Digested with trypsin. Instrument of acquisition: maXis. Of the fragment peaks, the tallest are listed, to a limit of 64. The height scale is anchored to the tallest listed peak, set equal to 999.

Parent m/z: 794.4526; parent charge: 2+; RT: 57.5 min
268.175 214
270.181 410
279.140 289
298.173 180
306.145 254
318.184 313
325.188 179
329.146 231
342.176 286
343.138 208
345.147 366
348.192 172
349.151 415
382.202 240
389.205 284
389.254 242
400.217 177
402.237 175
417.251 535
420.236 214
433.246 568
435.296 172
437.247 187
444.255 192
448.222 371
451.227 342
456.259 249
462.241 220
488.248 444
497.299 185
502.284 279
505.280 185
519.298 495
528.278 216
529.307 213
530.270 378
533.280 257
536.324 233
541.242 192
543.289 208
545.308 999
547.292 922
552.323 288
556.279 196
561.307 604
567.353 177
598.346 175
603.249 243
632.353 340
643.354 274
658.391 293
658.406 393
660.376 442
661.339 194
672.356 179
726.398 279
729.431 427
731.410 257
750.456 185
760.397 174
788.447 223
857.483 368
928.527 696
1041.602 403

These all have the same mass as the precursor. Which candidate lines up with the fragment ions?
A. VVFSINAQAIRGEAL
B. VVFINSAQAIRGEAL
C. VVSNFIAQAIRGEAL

Answer: C, VVSNFIAQAIRGEAL. Series b and y, matched ions: 9 for A, 8 for B and 11 for C.

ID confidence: confident, 99%
Fragment ions: {"349.151": "int(SNF)", "389.205": "y4", "400.217": "b4", "420.236": "y8-H2O 2+", "448.222": "int(VSNF)", "456.259": "y9-NH3 2+", "462.241": "int(SNFI)", "519.298": "a5", "528.278": "y5-NH3", "530.270": "b5-NH3", "545.308": "y5", "547.292": "b5", "643.354": "b6-NH3", "658.391": "y6", "660.376": "b6", "729.431": "y7", "731.410": "b7", "857.483": "y8", "928.527": "y9", "1041.602": "y10"}